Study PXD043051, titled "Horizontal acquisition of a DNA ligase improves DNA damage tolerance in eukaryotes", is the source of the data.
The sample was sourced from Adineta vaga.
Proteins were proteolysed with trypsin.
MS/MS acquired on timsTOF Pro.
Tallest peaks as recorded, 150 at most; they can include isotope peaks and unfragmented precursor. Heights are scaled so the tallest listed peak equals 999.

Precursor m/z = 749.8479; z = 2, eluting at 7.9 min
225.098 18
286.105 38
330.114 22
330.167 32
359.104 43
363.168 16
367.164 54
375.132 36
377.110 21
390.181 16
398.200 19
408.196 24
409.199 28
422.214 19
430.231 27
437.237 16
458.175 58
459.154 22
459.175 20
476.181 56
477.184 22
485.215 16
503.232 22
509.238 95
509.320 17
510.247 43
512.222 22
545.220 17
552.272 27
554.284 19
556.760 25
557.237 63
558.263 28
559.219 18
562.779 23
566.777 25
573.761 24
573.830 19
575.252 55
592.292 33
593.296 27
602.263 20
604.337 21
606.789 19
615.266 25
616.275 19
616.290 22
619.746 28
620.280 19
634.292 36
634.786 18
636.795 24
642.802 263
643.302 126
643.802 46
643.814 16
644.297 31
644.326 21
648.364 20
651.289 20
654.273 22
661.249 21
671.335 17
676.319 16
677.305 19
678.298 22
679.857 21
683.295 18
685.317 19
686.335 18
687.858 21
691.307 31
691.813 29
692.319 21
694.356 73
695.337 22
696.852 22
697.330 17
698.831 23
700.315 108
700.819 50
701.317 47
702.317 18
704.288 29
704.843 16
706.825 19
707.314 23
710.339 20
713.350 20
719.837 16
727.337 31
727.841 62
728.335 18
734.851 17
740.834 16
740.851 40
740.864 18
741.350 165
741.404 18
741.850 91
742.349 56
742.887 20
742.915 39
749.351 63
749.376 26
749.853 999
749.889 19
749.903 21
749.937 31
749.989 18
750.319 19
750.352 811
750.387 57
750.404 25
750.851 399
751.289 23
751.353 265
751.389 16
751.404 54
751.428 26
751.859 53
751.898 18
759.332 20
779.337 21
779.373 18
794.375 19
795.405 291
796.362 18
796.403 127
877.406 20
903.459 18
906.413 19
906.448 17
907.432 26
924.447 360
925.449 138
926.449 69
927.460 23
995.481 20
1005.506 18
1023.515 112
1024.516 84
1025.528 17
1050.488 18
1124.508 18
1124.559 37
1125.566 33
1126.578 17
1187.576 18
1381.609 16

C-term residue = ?
K = lysine.

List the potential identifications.
VDC[Carbamidomethyl]TVETK[Carbamidomethyl]TC[Carbamidomethyl]TK
Est. probability: 90%
Also possible: none found

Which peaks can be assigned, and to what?
int TVE: 330.167
b3: 375.132
y3-H2O: 390.181
y6^2+: 398.200
y3: 408.196
b4-H2O: 458.175
b4-H2O 13C: 459.175
b4: 476.181
b4 13C: 477.184
y4: 509.238
b5-H2O: 557.237
y9^2+: 562.779
b5: 575.252
y10-NH3^2+: 634.292
y10^2+: 642.802
y10^2+ 13C: 643.302
y10^2+ 13C2: 643.802
y10^2+ 13C3: 644.297
y11-H2O^2+: 691.307
y11-H2O^2+ 13C: 691.813
y11-H2O^2+ 13C2: 692.319
y5: 694.356
y11^2+: 700.315
y11^2+ 13C: 700.819
y11^2+ 13C2: 701.317
b6: 704.288
p-H2O^2+: 740.851
p-NH3^2+: 741.350
p-NH3^2+ 13C: 741.850
p-NH3^2+ 13C2: 742.349
p^2+: 749.853
y6: 795.405
y6 13C: 796.403
y7-H2O: 906.448
y7-NH3: 907.432
y7: 924.447
y7 13C: 925.449
y7 13C2: 926.449
y7 13C3: 927.460
y8-H2O: 1005.506
y8: 1023.515
y8 13C: 1024.516
y8 13C2: 1025.528
y9: 1124.559
y9 13C: 1125.566
y9 13C2: 1126.578
y11-H2O: 1381.609

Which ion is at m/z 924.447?
That peak, m/z 924.447, is y7: the last 7 residues (ETKTCTK), charge 1+.

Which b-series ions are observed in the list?
b3, b4, b5 and b6.